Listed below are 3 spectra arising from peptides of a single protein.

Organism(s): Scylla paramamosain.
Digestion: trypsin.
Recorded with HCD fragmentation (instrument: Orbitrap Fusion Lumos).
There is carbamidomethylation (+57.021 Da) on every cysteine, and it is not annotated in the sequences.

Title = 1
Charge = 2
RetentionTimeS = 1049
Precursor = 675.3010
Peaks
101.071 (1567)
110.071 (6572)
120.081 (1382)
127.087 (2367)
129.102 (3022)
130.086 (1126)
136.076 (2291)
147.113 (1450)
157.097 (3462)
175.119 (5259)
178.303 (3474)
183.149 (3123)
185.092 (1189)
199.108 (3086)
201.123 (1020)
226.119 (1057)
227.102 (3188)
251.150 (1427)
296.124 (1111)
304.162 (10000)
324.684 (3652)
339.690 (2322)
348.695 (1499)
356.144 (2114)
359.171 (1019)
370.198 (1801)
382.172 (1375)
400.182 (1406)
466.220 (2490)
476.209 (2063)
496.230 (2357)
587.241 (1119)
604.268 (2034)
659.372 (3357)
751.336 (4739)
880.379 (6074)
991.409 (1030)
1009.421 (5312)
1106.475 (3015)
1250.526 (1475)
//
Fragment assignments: 175.12 = y1, 304.16 = y2, 476.21 = y4, 604.27 = y5, 751.34 = y6, 880.38 = y7, 1009.42 = y8, 1106.48 = y9, 1250.53 = y11, 157.10 = b2, 587.24 = y5-17, 991.41 = y8-18, 226.12 = b3-18, 129.10 = a2, 185.09 = int SP, 199.11 = int PE-28, 227.10 = int PE, 356.14 = int PEE, 101.07 = imm Q, 120.08 = imm F
Match: VGSPEEFQGDER, near certain

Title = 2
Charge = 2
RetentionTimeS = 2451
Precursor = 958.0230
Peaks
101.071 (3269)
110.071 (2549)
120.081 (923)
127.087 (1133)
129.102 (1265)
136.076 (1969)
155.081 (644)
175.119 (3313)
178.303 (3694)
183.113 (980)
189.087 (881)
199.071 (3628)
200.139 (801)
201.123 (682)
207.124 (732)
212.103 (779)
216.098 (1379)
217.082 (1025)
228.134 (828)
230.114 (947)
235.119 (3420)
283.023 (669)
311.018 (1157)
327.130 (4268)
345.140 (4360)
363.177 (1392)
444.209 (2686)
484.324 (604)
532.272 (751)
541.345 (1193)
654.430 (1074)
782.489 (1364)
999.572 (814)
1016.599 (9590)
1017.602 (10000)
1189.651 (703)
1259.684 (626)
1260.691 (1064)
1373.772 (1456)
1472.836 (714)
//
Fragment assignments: 175.12 = y1, 484.32 = y4, 541.35 = y5, 654.43 = y6, 782.49 = y7, 1016.60 = y9, 1259.68 = y12, 217.08 = b2, 345.14 = b3, 444.21 = b4, 999.57 = y9-17, 199.07 = b2-18, 327.13 = b3-18, 189.09 = a2, 127.09 = int GP-28, 155.08 = int GP, 200.14 = int QV-28, 207.12 = int PH-28, 212.10 = int TQ-18, 228.13 = int QV, 230.11 = int TQ, 235.12 = int PH, 363.18 = int PHQ, 101.07 = imm Q, 110.07 = imm H, 1017.60 = y9 iso1
Match: DTQVVLAGDPHQLGPVIR, near certain

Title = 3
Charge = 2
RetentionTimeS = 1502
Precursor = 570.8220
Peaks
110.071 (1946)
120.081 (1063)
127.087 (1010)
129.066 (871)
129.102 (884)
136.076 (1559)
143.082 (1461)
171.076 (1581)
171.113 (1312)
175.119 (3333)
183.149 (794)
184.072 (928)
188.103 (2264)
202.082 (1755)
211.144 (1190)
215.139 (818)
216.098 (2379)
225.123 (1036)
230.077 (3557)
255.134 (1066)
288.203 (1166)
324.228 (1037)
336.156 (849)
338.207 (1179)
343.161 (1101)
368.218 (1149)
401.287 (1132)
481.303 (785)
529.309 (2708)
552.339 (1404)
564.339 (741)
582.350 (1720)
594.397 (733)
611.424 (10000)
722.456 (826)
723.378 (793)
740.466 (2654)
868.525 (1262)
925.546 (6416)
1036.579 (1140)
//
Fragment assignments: 175.12 = y1, 288.20 = y2, 401.29 = y3, 611.42 = y5, 740.47 = y6, 868.53 = y7, 925.55 = y8, 216.10 = b2, 594.40 = y5-17, 722.46 = y6-18, 188.10 = a2, 183.15 = int PI-28, 211.14 = int PI, 324.23 = int PII
Match: NTGQEPIILR, near certain

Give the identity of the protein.
RNA helicase (O3P69_009134, A0AAW0TAG5).

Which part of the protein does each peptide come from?
NTGQEPIILR (98-107), DTQVVLAGDPHQLGPVIR (596-613), VGSPEEFQGDER (770-781).

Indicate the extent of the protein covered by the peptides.
Residue count: 40 covered of 898 total (4%).